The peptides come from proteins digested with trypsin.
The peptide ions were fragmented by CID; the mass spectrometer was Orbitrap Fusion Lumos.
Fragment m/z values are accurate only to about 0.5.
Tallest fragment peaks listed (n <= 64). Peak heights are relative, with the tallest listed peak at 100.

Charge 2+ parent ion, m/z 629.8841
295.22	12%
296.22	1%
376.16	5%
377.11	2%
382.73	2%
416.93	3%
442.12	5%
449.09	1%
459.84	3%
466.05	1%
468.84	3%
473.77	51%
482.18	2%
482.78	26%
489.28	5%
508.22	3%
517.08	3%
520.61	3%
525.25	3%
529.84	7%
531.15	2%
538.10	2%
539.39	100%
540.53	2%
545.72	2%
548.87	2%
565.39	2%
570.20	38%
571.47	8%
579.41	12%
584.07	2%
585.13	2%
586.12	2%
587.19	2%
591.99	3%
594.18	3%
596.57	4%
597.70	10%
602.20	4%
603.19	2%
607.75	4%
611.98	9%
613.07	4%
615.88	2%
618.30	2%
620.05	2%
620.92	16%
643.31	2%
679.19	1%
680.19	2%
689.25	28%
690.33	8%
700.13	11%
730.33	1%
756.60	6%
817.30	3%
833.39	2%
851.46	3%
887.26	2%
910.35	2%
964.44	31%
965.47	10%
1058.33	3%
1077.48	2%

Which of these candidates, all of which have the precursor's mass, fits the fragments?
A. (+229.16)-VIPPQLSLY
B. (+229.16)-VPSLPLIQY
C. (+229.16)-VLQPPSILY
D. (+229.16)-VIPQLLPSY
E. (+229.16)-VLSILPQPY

Result: C, (+229.16)-VLQPPSILY. Counting the matched b and y ions gives 6 for A, 2 for B, 9 for C, 5 for D and 5 for E.

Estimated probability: 0.99
Fragment annotation: 295.22 (y2+ +LY) | 689.25 (y6+) | 817.30 (y7+ +Q) | 442.12 (b2+ +(+229.16)-VL) | 570.20 (b3+ +Q) | 851.46 (b6+ +PPS) | 964.44 (b7+ +I) | 1077.48 (b8+ +L) | 833.39 (b6-H2O+) | 620.92 (parent-H2O++) | 690.33 (y6+ isotope) | 965.47 (b7+ isotope)